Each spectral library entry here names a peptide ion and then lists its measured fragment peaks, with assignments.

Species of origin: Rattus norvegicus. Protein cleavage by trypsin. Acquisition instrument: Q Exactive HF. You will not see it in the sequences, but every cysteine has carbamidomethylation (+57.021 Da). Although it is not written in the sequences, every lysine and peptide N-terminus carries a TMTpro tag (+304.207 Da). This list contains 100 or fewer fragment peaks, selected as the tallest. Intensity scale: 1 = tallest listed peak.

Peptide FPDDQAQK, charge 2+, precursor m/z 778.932
x=110.071 i=0.099
x=120.081 i=0.016 assignment=immonium F
x=138.055 i=0.058
x=174.153 i=0.017
x=175.119 i=0.048
x=175.156 i=0.021
x=176.160 i=0.023
x=178.166 i=0.016
x=179.170 i=0.035
x=204.087 i=0.026
x=213.087 i=0.019
x=226.119 i=0.019
x=230.170 i=0.212
x=232.177 i=0.077
x=233.180 i=0.145
x=246.156 i=0.018
x=248.194 i=0.021
x=251.204 i=0.020
x=304.230 i=0.022
x=305.214 i=0.338 assignment=intact tag
x=323.225 i=0.315
x=328.114 i=0.034 assignment=int. PDD
x=345.140 i=0.019
x=348.257 i=0.033
x=376.251 i=0.031
x=388.288 i=0.074
x=418.298 i=0.027
x=420.243 i=0.019
x=424.288 i=0.340 assignment=a1
x=451.278 i=0.016
x=451.320 i=0.333 assignment=y1
x=452.282 i=0.764 assignment=b1
x=456.172 i=0.042 assignment=int. PDDQ
x=527.209 i=0.044 assignment=int. PDDQA
x=544.237 i=0.024
x=553.295 i=0.025 assignment=y7²⁺
x=562.351 i=0.049 assignment=y2-NH3
x=579.378 i=0.159 assignment=y2
x=626.827 i=0.019
x=650.415 i=0.168 assignment=y3
x=655.267 i=0.046 assignment=int. PDDQAQ
x=664.363 i=0.151 assignment=b3
x=678.447 i=0.032
x=706.417 i=0.016
x=760.463 i=0.029 assignment=y4-H2O
x=761.447 i=0.088 assignment=y4-NH3
x=769.927 i=0.039 assignment=precursor-H2O²⁺
x=770.419 i=0.036 assignment=precursor-NH3²⁺
x=801.371 i=0.028
x=873.406 i=0.019
x=876.417 i=0.030
x=879.456 i=0.021 assignment=a5
x=893.501 i=0.188 assignment=y5
x=896.464 i=0.019
x=907.448 i=0.126 assignment=b5
x=944.444 i=0.049
x=945.446 i=0.139
x=948.456 i=0.049
x=949.457 i=0.051
x=950.474 i=0.026
x=951.610 i=0.020
x=978.484 i=0.123 assignment=b6
x=995.510 i=0.017
x=1008.528 i=0.045 assignment=y6
x=1057.572 i=0.017
x=1060.673 i=0.018
x=1078.548 i=0.027 assignment=a7
x=1087.571 i=0.033 assignment=y7-H2O
x=1088.554 i=0.052
x=1088.671 i=0.050
x=1091.507 i=0.016
x=1095.521 i=0.016
x=1104.578 i=0.720
x=1106.546 i=0.106 assignment=b7
x=1107.535 i=0.017
x=1124.555 i=0.044
x=1163.542 i=0.023
x=1170.572 i=0.029
x=1233.753 i=0.056
x=1236.587 i=0.020
x=1242.605 i=0.017
x=1244.609 i=0.016
x=1252.649 i=0.084
x=1324.680 i=0.058
x=1327.692 i=0.067
x=1335.734 i=0.021
x=1366.690 i=0.022
x=1378.697 i=0.101
x=1382.708 i=0.117
x=1395.269 i=0.046
x=1395.715 i=0.632
x=1395.829 i=0.030
x=1399.290 i=0.051
x=1399.727 i=1.000
x=1424.717 i=0.022
x=1492.869 i=0.066
x=1556.855 i=0.973 assignment=precursor
x=1556.969 i=0.262
x=2631.467 i=0.028
x=2779.540 i=0.016
Probability: 99%